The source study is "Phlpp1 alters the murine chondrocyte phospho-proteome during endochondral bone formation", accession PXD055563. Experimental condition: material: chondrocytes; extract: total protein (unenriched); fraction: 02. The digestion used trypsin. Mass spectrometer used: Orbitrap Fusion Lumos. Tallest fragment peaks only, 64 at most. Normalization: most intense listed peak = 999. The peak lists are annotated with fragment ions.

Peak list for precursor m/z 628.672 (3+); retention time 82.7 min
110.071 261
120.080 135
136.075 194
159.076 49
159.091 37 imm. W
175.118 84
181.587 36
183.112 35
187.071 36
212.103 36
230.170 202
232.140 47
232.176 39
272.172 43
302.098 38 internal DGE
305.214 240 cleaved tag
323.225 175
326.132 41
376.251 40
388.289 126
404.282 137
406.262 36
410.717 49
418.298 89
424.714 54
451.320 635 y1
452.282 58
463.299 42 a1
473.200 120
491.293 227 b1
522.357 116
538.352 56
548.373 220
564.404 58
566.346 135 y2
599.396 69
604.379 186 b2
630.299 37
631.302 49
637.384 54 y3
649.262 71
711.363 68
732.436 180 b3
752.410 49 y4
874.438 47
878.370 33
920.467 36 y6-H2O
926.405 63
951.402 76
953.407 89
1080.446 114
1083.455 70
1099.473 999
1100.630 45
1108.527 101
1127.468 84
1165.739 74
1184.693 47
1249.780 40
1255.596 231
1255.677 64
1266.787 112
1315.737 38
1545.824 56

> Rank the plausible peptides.
[TMTpro]-WIQVDGEDADK[TMTpro]
Confidence: very strong

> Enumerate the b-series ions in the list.
b1, b2 and b3.